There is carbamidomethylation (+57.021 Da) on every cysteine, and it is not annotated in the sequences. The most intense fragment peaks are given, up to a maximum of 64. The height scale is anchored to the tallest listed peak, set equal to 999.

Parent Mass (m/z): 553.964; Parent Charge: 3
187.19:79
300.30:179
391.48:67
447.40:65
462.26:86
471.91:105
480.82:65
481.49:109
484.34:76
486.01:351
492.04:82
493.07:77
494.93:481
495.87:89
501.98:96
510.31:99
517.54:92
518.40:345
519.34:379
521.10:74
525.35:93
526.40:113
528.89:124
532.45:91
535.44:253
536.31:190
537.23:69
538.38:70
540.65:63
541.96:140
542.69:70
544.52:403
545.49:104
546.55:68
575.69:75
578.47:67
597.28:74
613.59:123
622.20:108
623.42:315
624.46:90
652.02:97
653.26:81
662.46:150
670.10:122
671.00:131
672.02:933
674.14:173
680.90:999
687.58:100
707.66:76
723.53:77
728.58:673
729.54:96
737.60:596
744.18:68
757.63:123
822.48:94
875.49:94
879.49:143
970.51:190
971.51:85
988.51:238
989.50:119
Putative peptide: SVIPIINTCIDGMVK (very strong)
Intensity explained: 35%
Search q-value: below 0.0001
Measured neutral mass: 1658.870 Da
Order not shown by the fragments: S1-V2, P4-I6, I10-V14
Marked peaks:
680.90 y12++
728.58 y13-H2O++
737.60 y13++ or b7
519.34 y9++
623.42 b6
300.30 b3
662.46 y6
757.63 b14++
510.31 b5 or y9-H2O++
822.48 y7
624.46 b6 isotope
462.26 y8++
187.19 b2

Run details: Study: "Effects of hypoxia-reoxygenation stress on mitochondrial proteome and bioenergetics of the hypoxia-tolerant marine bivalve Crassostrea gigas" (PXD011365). The sample was sourced from Magallana gigas. The sample: material: gill mitochondria; extract: phosphoprotein-enriched mitochondrial proteins. Proteins were subjected to digestion with trypsin. Fragment tolerance: 0.5 m/z.